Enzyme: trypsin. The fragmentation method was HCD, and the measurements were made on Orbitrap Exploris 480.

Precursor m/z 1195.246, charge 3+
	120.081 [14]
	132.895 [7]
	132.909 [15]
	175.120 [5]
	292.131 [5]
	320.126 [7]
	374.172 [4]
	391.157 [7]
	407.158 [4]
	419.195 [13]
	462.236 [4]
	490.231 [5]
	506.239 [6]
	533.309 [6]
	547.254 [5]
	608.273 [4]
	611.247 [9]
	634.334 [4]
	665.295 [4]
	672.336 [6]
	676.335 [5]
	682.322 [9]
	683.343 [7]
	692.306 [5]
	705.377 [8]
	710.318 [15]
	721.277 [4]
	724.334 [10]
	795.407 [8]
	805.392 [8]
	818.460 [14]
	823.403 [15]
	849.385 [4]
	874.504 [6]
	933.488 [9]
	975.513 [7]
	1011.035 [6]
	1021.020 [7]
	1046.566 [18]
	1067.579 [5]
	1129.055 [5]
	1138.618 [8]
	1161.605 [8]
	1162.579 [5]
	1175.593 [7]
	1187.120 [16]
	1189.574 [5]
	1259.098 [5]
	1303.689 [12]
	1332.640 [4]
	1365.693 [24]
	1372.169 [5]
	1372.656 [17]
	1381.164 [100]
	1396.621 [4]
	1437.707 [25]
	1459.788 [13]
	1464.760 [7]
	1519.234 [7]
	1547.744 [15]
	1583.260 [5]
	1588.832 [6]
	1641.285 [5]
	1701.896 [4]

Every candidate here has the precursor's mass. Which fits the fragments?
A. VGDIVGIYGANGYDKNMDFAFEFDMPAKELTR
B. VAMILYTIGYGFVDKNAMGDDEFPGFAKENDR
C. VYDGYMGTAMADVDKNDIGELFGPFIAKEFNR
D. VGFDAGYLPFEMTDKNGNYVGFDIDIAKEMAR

D. b and y ions with a match: 1 for A, 2 for B, 1 for C and 25 for D.

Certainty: secure, 99%
Marked peaks: {"imm F": 120.081, "y1": 175.120, "internal-AGY": 292.131, "internal-GFD": 320.126, "internal-PFE": 374.172, "internal-DAGY": 407.158, "b4": 419.195, "a5": 462.236, "b5": 490.231, "y4": 506.239, "b6": 547.254, "y5": 634.334, "a7": 682.322, "y12(2+)": 683.343, "b7-H2O": 692.306, "y6": 705.377, "b7": 710.318, "a8": 795.407, "b8-H2O": 805.392, "y7": 818.460, "b8": 823.403, "y8": 933.488, "y18(2+)": 1021.020, "y9": 1046.566, "y20(2+)": 1129.055, "y10": 1161.605, "prec-NH3(3+)": 1189.574, "y22(2+)": 1259.098, "y23(2+)": 1332.640, "y12": 1365.693, "y24-NH3(2+)": 1372.656, "y24(2+)": 1381.164, "y25(2+)": 1437.707, "y13": 1464.760, "y26(2+)": 1519.234, "y27(2+)": 1547.744, "y28(2+)": 1583.260}
Probably co-isolated: DAALATFLEGVKEGDVLEGTVTR, 2+, precursor 1196.14. Ions: y5 533.309, y8 874.504, y11 1175.593, y12 1303.689, y14 1459.788, y15 1588.832